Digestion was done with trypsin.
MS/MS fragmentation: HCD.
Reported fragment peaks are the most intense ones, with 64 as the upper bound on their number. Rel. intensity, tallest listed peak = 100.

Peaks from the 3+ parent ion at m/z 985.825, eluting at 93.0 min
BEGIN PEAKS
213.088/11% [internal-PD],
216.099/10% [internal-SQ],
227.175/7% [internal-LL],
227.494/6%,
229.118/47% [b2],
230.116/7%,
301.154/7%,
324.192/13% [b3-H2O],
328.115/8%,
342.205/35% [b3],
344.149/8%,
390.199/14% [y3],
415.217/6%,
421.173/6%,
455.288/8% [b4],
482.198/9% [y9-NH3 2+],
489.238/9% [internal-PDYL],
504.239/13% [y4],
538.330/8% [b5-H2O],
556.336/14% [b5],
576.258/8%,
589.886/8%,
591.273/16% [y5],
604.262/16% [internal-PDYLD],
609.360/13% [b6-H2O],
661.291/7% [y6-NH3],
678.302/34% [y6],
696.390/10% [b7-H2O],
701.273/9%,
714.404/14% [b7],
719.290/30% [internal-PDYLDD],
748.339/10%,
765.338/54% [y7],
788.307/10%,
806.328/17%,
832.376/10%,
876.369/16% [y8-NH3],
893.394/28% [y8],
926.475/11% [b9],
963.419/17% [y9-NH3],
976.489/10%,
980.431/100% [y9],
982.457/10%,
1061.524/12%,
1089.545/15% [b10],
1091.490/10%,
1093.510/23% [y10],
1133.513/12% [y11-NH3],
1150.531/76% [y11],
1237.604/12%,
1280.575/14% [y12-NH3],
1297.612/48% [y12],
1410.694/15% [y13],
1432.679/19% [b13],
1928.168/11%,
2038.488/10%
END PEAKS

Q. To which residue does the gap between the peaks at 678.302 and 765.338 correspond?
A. Spacing 87.036 -> serine (S), residue mass 87.032.

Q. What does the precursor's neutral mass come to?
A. That works out to 2954.453 Da: (m/z − 1.00728) × 3.

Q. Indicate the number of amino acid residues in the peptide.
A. It has 27 residues.

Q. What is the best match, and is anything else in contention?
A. {"EVLLTASPDYLDDLLFGISQSSSNNEK": "99%"}

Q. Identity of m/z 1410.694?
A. m/z 1410.694 represents y13, namely the last 13 residues (LFGISQSSSNNEK), charge 1+.

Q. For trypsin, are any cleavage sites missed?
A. None.